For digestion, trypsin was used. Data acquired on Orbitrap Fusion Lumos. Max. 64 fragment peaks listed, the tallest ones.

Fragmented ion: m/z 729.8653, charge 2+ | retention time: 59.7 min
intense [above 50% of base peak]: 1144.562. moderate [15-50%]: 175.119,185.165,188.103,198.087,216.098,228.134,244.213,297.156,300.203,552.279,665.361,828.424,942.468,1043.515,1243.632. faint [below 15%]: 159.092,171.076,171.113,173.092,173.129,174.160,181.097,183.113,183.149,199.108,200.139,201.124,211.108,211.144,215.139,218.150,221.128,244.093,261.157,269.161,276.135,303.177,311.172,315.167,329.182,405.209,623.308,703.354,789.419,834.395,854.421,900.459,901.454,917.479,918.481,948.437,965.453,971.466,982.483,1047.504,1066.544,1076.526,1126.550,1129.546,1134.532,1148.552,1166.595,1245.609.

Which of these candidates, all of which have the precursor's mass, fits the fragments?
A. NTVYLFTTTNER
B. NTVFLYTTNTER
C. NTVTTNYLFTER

Pick C, NTVTTNYLFTER.

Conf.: firm, 99%
Peaks accounted for:
m/z 175.119: y1
m/z 405.209: y3
m/z 552.279: y4
m/z 665.361: y5
m/z 828.424: y6
m/z 942.468: y7
m/z 1043.515: y8
m/z 1144.562: y9
m/z 1243.632: y10
m/z 216.098: b2
m/z 315.167: b3
m/z 1126.550: y9-H2O
m/z 198.087: b2-H2O
m/z 297.156: b3-H2O
m/z 188.103: a2
m/z 173.129: internal TV-CO
m/z 183.113: internal TV-H2O
m/z 201.124: internal TV